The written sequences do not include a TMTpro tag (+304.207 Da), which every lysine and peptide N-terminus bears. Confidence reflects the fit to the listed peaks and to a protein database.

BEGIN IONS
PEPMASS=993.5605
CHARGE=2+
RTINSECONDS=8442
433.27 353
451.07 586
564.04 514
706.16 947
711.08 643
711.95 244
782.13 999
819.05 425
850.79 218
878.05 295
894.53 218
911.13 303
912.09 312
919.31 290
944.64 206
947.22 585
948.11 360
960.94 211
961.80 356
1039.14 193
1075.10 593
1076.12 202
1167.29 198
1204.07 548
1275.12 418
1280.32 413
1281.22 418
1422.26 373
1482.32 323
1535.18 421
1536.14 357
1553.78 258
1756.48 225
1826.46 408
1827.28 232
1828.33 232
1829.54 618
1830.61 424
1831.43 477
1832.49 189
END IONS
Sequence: QASDLQGAEAFLK
Probability: 99%
Monoisotopic mass: 1985.1079 Da
Precursor mass error: -0.7 ppm
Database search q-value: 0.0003
Neutral mass: 1985.106 Da
Order taken from the database: S3-D4, G7-A8
Peak assignments:
451.07 y1
564.04 y2
706.16 b4
711.08 y3
711.95 y3 isotope
782.13 y4
819.05 b5
911.13 y5
919.31 a6
947.22 b6
948.11 b6 isotope
1039.14 y7
1075.10 b8
1076.12 b8 isotope
1167.29 y8
1280.32 y9
1281.22 y9 isotope
1422.26 b11
1482.32 y11
1553.78 y12

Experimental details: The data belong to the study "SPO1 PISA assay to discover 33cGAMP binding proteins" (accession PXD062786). The sample material stems from Bacillus phage SPO1. The sample: material: phage-infected cell lysate; extract: soluble protein after heat treatment (PISA); multiplexed conditions: buffer control, 3′3′-cGAMP 200 µM, 3′3′-cGG 200 µM; heat gradient 48–58 °C. The protease here was trypsin. Instrument: Orbitrap Eclipse (fragmentation by CID). Fragment masses are of low resolution, good to about 0.5 m/z.